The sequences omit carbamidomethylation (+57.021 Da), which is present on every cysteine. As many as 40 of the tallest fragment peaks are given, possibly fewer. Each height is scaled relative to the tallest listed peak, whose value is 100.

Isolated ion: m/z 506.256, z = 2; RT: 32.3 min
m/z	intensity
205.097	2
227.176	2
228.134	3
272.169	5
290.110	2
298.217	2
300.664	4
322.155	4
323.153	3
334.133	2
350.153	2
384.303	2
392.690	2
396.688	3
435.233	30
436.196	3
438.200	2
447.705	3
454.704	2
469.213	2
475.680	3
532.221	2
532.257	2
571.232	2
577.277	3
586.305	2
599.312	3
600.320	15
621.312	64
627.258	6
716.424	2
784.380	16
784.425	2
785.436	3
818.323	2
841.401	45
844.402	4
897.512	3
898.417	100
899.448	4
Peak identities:
| m/z | ion |
|---|---|
| 228.134 | b3 |
| 272.169 | y2 |
| 392.690 | y5++ |
| 435.233 | y3 |
| 577.277 | b5 |
| 621.312 | y4 |
| 784.380 | y5 |
| 841.401 | y6 |
| 898.417 | y7 |
Sequence: IGGYWYPR
Certainty: 0.99
Modified residues: none; Calculated mass: 1010.4974 Da; Organism: Caulobacter vibrioides; Observed mass: 1010.497 Da; Residues the ladder does not order: P7-R8

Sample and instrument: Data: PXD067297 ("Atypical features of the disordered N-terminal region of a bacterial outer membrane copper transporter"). Sample source (organism): Caulobacter vibrioides NA1000. Digestion of the proteins employed trypsin. Spectra were acquired on timsTOF Pro.